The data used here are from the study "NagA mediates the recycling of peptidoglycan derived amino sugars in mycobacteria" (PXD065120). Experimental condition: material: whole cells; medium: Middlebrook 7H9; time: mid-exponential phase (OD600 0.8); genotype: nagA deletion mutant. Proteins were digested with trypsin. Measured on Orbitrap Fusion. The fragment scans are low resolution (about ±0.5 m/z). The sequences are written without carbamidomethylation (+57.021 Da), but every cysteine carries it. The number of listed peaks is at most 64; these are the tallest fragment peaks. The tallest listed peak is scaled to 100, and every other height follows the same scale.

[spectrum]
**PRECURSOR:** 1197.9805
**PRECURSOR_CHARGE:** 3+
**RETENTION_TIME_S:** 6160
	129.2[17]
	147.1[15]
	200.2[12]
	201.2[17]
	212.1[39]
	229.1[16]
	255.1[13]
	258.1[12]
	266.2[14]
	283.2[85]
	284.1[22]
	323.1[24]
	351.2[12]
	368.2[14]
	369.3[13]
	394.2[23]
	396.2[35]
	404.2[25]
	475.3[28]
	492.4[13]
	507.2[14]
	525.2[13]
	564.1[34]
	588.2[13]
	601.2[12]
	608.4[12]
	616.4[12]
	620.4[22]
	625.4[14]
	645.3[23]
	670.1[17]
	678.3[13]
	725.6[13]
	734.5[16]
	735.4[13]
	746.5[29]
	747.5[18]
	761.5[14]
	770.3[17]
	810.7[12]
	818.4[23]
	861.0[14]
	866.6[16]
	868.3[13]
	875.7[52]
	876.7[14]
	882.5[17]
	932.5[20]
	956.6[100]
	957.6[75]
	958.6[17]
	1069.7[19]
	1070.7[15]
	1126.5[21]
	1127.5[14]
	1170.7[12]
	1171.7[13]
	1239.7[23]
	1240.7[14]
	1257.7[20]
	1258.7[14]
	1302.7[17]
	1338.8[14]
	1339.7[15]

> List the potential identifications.
HKVFQEIEDIVEPNAILGSNTSTLPITGLATGVK (0.99)

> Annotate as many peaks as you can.
y(1) 147.1; y(2)-17 229.1; b(2) 266.2; y(4) 404.2; y(5) 475.3; b(9)^2 564.1; y(6) 588.2; b(10)^2 620.4; y(7) 645.3; b(11)^2 670.1; b(12)^2 734.5; y(8) 746.5; b(15)^2 875.7; b(7) 882.5; y(10) 956.6; y(11) 1069.7; y(11) isotope 1070.7; b(9) 1126.5; y(12) 1170.7; b(10) or y(13)-18 1239.7; y(13) 1257.7; y(13) isotope 1258.7; b(11) 1338.8; b(11) isotope 1339.7

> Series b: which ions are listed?
b2, b7, b9, b10, b11, b12 and b15.

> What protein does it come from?
3-hydroxyacyl-CoA dehydrogenase (MSMEG_5720, A0R465), residues 420 to 453.